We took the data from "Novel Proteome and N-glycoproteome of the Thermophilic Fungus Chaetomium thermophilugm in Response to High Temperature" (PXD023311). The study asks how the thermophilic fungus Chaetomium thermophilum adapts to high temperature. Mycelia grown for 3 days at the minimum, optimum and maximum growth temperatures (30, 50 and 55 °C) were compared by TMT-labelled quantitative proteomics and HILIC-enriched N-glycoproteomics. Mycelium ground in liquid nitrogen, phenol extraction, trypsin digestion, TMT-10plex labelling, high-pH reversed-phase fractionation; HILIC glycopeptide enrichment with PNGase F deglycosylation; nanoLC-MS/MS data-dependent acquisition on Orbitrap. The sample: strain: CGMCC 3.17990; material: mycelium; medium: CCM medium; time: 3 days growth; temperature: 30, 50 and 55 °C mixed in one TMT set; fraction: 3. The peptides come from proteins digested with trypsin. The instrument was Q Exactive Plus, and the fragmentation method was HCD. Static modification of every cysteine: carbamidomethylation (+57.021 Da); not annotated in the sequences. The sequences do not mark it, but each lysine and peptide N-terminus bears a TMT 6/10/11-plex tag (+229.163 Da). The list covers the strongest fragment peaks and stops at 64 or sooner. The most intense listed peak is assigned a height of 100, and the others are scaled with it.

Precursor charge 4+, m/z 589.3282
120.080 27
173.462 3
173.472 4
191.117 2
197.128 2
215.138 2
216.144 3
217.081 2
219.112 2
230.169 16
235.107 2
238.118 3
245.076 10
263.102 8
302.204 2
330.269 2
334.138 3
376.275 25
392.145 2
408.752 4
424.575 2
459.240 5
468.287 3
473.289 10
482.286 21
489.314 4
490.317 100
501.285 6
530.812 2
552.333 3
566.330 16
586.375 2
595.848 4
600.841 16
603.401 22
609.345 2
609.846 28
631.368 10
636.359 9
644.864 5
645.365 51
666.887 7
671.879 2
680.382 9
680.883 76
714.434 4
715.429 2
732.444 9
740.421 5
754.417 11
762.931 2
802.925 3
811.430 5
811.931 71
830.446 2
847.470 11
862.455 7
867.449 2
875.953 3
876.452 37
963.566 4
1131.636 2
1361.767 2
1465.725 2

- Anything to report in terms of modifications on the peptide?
  No, none to report.

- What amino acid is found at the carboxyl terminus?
  K, lysine.

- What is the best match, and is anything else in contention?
  NDKFPASAAFDEINK
Est. probability: 0.99
Competing matches: nothing close

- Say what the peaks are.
  120.080 = imm F; 191.117 = internal-AF-CO; 217.081 = internal-DE-CO; 219.112 = internal-AF; 230.169 = intact tag; 235.107 = internal-FD-CO; 245.076 = internal-DE; 263.102 = internal-FD; 302.204 = y3++; 334.138 = internal-AFD; 376.275 = y1; 392.145 = internal-FDE; 408.752 = b3++; 459.240 = b2; 473.289 = y2-NH3; 482.286 = b4++; 490.317 = y2; 530.812 = b5++; 566.330 = b6++; 586.375 = y3-NH3; 600.841 = b7-H2O++; 603.401 = y3; 609.846 = b7++; 636.359 = b8-H2O++; 645.365 = b8++; 671.879 = b9-H2O++; 680.883 = b9++; 714.434 = y4-H2O; 732.444 = y4; 754.417 = b10++; 802.925 = b11-H2O++; 811.931 = b11++; 830.446 = y5-NH3; 847.470 = y5; 867.449 = b12-H2O++; 876.452 = b12++; 963.566 = b4

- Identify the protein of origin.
  Putative lipid transfer protein (CTHT_0052550, G0SDP8, Chaetomium thermophilum), residues 5 to 19.

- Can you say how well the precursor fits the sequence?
  A theoretical m/z of 589.3294 puts the error at -2.1 ppm.

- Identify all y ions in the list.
  y1, y2, y3, y4 and y5.